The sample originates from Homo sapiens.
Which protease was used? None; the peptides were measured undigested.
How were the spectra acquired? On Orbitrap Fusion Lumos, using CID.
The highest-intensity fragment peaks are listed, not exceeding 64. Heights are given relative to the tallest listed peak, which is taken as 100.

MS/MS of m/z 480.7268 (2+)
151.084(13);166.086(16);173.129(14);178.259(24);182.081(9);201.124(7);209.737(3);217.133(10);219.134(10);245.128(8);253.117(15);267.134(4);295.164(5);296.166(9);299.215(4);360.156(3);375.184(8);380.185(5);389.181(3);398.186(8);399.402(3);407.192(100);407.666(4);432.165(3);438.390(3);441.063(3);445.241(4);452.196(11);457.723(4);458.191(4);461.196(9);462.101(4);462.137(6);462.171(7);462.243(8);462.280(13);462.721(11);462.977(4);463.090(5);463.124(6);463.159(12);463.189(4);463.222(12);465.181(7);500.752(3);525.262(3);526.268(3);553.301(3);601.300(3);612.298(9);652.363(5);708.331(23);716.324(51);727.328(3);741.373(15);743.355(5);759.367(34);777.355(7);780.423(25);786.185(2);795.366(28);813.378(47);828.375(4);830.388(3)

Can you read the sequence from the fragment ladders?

The neutral mass is 959.439 Da for the 2+ precursor at m/z 480.7268.

y ions in order from the C-terminus, measured from water plus a proton (19.018):
y1 166.086: +147.068 = F
y2 253.117: +87.031 = S
y? 601.300: +348.183 = an unassigned stretch
y? 716.324: +115.024 = D
y? 813.378: +97.054 = P
From the end of the y ladder to the whole peptide (MH+): 147.07 = F

b ladder as read from the N-terminus, with a proton (1.007) as the base:
b2 245.128: +244.121 = tentatively F + P, or L/I + M, order unknown
b3 360.156: +115.028 = D
b? 708.331: +348.175 = an unassigned stretch
b? 795.366: +87.035 = S
Step from the final b ion to the whole peptide (MH+ - H2O): 147.07 = F

Result: FPD<348.175>SF, incomplete where a mass is shown.

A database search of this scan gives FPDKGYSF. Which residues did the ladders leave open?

The gap of 348.175 is KGY, calculated 348.180.
Its calculated mass is 959.439 Da, and the precursor gives 959.439.

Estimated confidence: 99%
Fragment ions: {"y1": 166.086, "a2": 217.133, "b2": 245.128, "y2": 253.117, "b3": 360.156, "b7-H2O++": 389.181, "b7++": 398.186, "y7++": 407.192, "y5": 601.300, "b6": 708.331, "y6": 716.324, "b7-H2O": 777.355, "b7": 795.366, "y7": 813.378}